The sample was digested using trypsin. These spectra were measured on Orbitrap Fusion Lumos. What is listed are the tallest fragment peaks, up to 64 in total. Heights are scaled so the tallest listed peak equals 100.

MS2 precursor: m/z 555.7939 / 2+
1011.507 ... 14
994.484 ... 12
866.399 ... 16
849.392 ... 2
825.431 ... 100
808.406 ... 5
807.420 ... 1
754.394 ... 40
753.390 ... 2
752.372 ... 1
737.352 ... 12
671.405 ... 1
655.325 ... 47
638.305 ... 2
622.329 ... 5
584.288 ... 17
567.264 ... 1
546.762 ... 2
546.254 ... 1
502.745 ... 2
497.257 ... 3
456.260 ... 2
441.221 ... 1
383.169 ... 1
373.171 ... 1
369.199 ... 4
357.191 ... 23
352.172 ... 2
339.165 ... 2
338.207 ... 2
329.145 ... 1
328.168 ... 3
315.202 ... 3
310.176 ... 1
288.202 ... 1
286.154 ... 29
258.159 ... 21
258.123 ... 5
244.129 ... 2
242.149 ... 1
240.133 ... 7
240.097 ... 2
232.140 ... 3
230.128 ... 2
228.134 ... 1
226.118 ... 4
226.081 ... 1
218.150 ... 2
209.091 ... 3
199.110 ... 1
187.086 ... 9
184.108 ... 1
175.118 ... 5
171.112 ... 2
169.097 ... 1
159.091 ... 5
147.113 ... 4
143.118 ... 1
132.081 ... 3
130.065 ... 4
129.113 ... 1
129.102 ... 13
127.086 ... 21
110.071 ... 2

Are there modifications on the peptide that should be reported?
No.

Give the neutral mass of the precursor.
1109.573 Da. Working: subtract the proton mass 1.00728 from the m/z, then multiply by 2.

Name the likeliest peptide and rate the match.
VWAVASQHGR
Estimated confidence: confident, 99%
Also possible: n/a

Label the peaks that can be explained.
825.431  y8
655.325  y6
754.394  y7
286.154  b2
357.191  b3
258.159  a2
584.288  y5
1011.507  y9
994.484  y9-17
175.118  y1
258.123  internal-WA
808.406  y8-17
159.091  imm. W
369.199  y3
232.140  y2
497.257  y4
328.168  y6^2+
352.172  y3-17
638.305  y6-17
456.260  b4
171.112  internal-AV
110.071  imm. H
230.128  internal-WA-28
242.149  internal-AVA
807.420  y8-18
129.113  imm. R
567.264  y5-17
143.118  internal-AV-28